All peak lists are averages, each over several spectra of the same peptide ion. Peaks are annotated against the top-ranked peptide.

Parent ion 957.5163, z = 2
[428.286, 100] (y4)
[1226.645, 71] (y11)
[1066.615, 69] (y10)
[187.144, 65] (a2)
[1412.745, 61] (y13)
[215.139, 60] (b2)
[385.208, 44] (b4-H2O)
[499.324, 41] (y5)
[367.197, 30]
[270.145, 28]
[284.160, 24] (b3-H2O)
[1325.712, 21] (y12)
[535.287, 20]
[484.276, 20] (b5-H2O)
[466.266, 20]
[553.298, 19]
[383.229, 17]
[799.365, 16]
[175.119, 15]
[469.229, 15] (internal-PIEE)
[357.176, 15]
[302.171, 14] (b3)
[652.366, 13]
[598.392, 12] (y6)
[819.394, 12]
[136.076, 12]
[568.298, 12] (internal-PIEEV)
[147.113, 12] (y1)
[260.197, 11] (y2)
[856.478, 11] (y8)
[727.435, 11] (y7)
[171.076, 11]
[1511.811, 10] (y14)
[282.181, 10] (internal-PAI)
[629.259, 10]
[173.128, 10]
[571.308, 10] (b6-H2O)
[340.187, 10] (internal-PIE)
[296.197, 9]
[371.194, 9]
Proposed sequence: TLSTVSVC(+57.02)PIEEVAPAIK 0.99
Formula: C84H144N20O28S | Intensity explained: 73% | Protein: L-lactate dehydrogenase (lldD, P33232) | Residues: 104-121 | Protein's organism: Escherichia coli

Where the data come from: Species: Escherichia coli. These are HCD spectra.